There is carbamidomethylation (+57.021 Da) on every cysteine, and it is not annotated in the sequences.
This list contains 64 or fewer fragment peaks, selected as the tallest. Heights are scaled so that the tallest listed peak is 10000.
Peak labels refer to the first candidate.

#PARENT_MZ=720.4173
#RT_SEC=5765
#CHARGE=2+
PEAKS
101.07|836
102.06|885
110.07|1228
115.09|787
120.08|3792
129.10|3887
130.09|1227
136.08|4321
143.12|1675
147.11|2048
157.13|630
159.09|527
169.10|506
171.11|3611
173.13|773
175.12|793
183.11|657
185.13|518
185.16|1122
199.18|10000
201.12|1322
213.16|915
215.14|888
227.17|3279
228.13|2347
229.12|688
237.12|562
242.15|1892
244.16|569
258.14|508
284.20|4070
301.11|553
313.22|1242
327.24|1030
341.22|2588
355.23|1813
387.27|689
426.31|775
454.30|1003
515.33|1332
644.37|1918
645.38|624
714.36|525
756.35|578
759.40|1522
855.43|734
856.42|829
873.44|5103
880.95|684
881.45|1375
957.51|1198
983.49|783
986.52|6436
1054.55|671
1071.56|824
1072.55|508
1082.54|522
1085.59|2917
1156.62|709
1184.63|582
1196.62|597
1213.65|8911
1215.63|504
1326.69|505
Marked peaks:
  387.27 y(3) +RVL
  515.33 y(4) +Q
  644.37 y(5) +E
  759.40 y(6) +D
  873.44 y(7) +N
  986.52 y(8) +L
  1085.59 y(9) +V
  1156.62 y(10) +A
  1213.65 y(11) +G
  227.17 b(2) +II
  284.20 b(3) +G
  355.23 b(4) +A
  454.30 b(5) +V
  213.16 y(2)-H2O
  855.43 y(7)-H2O
  1196.62 y(11)-NH3
  199.18 a(2)
  327.24 a(4)
  426.31 a(5)
  143.12 internal IG-CO
  171.11 internal IG
  228.13 internal LN
  242.15 internal IGA
  341.22 internal IGAV
  101.07 immonium Q
  102.06 immonium E
Top candidate: IIGAVLNDEQRVL
Assignment confidence: 99%
Modifications: none; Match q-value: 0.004; Neutral mass: 1438.820 Da; Termini: one end was not made by the enzyme; Order not shown by the fragments: R11-L13

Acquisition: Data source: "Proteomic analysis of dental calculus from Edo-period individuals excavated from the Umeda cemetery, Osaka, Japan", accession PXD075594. The sample: organism: Homo sapiens; material: dental calculus (archaeological). Cleaved with trypsin. Instrument = Q Exactive Plus; fragmentation = HCD.